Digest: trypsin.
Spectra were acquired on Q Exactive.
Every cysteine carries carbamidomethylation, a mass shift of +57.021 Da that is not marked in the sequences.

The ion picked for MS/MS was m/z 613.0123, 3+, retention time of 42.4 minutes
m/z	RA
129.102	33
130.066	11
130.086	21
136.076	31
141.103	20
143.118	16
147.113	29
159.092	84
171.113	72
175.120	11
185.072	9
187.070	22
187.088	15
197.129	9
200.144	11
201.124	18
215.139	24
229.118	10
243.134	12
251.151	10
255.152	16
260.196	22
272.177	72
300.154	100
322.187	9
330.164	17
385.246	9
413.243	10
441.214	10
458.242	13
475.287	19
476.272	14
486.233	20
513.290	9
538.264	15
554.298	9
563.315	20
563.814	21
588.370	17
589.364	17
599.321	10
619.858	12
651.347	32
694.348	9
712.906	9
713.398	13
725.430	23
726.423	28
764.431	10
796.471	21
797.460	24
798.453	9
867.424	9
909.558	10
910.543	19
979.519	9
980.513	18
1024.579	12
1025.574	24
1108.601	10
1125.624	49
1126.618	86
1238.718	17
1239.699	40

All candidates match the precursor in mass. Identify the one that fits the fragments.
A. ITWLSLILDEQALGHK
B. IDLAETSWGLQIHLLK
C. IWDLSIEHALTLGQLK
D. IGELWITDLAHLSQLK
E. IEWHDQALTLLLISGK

The answer is D. b and y ion matches: 2 for A, 5 for B, 2 for C, 17 for D and 2 for E.

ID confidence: 0.99
Peak labels:
y(1)-H2O 129.102
y(1)-NH3 130.086
a(2) 143.118
y(1) 147.113
immonium W 159.092
b(2) 171.113
int GE 187.070
int IT-H2O 197.129
int LS 201.124
int IT 215.139
int DL 229.118
int EL 243.134
int HL 251.151
y(2) 260.196
b(3) 300.154
int LAH 322.187
int ITD 330.164
a(4) 385.246
b(4) 413.243
y(4) 475.287
int GELW 486.233
y(10)^2 563.315
y(10)^2 isotope 563.814
y(5) 588.370
b(5) 599.321
y(11)^2 619.858
y(12)^2 712.906
y(6) 725.430
y(7) 796.471
y(8) 909.558
y(9) 1024.579
y(10)-NH3 1108.601
y(10) 1125.624
y(11) 1238.718